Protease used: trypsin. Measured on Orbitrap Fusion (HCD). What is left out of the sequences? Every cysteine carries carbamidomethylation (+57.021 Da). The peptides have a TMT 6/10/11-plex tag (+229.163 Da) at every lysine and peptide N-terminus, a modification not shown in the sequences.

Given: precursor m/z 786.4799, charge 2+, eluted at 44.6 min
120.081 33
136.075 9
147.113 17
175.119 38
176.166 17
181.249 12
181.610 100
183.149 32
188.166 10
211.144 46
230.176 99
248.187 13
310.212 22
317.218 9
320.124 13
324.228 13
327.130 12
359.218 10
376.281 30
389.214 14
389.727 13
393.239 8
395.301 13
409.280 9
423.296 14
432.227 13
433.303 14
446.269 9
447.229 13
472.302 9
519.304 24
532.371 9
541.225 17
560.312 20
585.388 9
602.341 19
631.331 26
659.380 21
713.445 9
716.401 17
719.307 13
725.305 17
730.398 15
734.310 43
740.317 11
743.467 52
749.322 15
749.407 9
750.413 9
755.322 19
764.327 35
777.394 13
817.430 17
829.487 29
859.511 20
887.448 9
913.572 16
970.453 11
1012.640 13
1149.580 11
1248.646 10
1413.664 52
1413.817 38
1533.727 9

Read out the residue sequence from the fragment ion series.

Neutral mass 1570.945 Da (precursor m/z 786.4799, 2+).

The y ions, taken from the C-terminus, build up from water plus a proton (19.018):
y1 376.281: +357.263 = K(+229.16)
y2 433.303: +57.022 = G
y3 532.371: +99.068 = V
y5 743.467: +211.096 = tentatively N + P, order unknown
y7 913.572: +170.105 = tentatively A + V, or G + L/I, order unknown
y8 1012.640: +99.068 = V
How far from the last y ion to MH+? 559.31 = an unresolved gap

b ladder (N-terminus first), start = proton (1.007):
b2 447.229: +446.222 = tentatively C(+57.02) + G, after taking off the terminal +229.16, order unknown
b3 560.312: +113.083 = L/I
b4 659.380: +99.068 = V
b5 716.401: +57.021 = G
b6 829.487: +113.086 = L/I

These steps get as far as <446.222>LVGL<211.096>VGK, leaving the gaps open. Any L could be I.

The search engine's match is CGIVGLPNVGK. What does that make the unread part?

446.222 = [TMT6plex]-C[Carbamidomethyl]G (calculated 446.215)
211.096 = PN (calculated 211.096)
The peptide's calculated mass is 1570.927 Da.

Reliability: very strong
Fragment ions:
743.467  y5
376.281  y1
829.487  b6
659.380  b4
560.312  b3
716.401  b5
913.572  y7
433.303  y2
1012.640  y8
447.229  b2
532.371  y3